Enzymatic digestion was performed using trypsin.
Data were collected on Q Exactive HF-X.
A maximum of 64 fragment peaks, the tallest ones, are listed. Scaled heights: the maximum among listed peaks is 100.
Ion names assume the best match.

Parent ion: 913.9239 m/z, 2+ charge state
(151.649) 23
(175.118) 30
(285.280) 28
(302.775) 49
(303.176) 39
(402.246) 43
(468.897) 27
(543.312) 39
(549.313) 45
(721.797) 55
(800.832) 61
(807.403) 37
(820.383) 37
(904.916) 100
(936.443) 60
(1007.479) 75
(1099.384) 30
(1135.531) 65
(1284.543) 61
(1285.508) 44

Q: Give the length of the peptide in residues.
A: It has 16 residues.

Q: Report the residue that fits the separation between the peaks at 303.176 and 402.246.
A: A difference of 99.070 is observed; it matches valine (V), residue mass 99.068.

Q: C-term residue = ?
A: R, that is, arginine.

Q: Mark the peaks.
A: 175.12 y1, 303.18 y2, 402.25 y3, 543.31 b5, 549.31 y4, 800.83 y14²⁺, 807.40 y6, 820.38 b8, 904.92 p-H2O²⁺, 936.44 y7, 1007.48 y8, 1135.53 y10, 1284.54 y11

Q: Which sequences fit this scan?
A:
1) LLTSQC[+45.9877]GAAEEEFVQR | 0.99

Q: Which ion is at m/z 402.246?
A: The identity of the m/z 402.246 peak is y3: the last 3 residues (VQR), charge 1+.

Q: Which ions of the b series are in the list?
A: b5 and b8.